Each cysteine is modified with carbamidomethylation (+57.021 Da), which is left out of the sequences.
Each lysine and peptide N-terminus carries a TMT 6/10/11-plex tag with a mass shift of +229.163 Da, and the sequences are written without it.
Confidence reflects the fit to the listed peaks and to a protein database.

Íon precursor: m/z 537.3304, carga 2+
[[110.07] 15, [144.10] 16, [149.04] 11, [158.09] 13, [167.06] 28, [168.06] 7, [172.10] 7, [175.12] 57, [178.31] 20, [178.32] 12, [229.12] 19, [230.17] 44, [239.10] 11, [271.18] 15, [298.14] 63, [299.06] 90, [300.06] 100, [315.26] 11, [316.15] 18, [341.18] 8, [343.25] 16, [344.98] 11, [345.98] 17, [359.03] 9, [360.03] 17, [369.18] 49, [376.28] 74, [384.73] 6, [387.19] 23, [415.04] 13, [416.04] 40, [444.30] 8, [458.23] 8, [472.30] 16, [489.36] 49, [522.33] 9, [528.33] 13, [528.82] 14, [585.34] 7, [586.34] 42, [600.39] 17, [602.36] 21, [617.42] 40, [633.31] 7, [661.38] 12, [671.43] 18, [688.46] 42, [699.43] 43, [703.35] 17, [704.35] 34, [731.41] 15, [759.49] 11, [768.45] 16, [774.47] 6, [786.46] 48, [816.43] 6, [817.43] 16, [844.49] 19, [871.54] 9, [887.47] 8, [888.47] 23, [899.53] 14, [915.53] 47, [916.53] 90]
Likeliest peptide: LENLSLR
Probability correct: 90%
Runners-up: LENLSIR 5%
These differ only by I and L, which have the same mass.
Monoisotopic mass: 1072.6443 Da | Precursor mass error: +1.8 ppm | Bond coverage: 6 of 6 | Observed mass: 1072.646 Da | Residues whose order the peaks leave open: none
Peak identities, taking the likeliest candidate: 158.09 (y1-NH3), 175.12 (y1), 230.17 (cleaved tag), 271.18 (y2-NH3), 315.26 (a1), 343.25 (b1), 444.30 (a2), 472.30 (b2), 528.33 (parent-H2O^2+), 528.82 (parent-NH3^2+), 585.34 (y5-NH3), 586.34 (b3), 602.36 (y5), 671.43 (a4), 699.43 (b4), 731.41 (y6), 768.45 (b5-H2O), 786.46 (b5), 871.54 (a6), 899.53 (b6)

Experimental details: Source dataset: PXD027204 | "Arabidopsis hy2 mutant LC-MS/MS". Source organism: Arabidopsis thaliana. Sample conditions: strain: Col-4; material: seedlings; genotype: wild type; medium: half-strength Murashige and Skoog, 1% sucrose, agar; fraction: 5. The digestion used trypsin. MS instrument: Orbitrap Fusion Lumos | fragmentation: HCD.